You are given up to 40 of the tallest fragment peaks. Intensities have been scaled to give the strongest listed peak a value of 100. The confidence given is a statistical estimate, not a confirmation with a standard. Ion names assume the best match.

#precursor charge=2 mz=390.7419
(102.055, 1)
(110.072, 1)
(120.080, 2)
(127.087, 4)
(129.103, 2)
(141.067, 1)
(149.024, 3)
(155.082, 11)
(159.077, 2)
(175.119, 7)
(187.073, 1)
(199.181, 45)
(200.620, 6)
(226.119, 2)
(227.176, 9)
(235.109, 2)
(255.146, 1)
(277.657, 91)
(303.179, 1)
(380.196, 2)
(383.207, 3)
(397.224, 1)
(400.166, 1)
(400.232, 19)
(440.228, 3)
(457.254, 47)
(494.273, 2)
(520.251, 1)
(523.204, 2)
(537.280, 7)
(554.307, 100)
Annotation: y1 175.119, y2 303.179, y3 400.232, y4 457.254, y5 554.307, y5^2+ 277.657, b2 227.176, y3-NH3 383.207, y4-NH3 440.228, y5-NH3 537.280, a2 199.181, PG-CO internal 127.087, PG internal 155.082, PQ internal 226.119, PGPQ internal 380.196
Candidates, best first:
1) LLPGPQR (prob. 99%)
Chemical formula: C35H61N11O9
Precursor mass error: +5.0 ppm
Bond coverage: 5 of 6
Protein's organism: Saccharomyces cerevisiae
Measured neutral mass: 779.469 Da
Residues whose order the peaks leave open: none

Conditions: The sample is from Saccharomyces cerevisiae. The sample: material: mitochondria; genotype: fmp40 deletion; method: Orbitrap Exploris 480, DDA positive mode. Protein cleavage by trypsin. The method of fragmentation was HCD.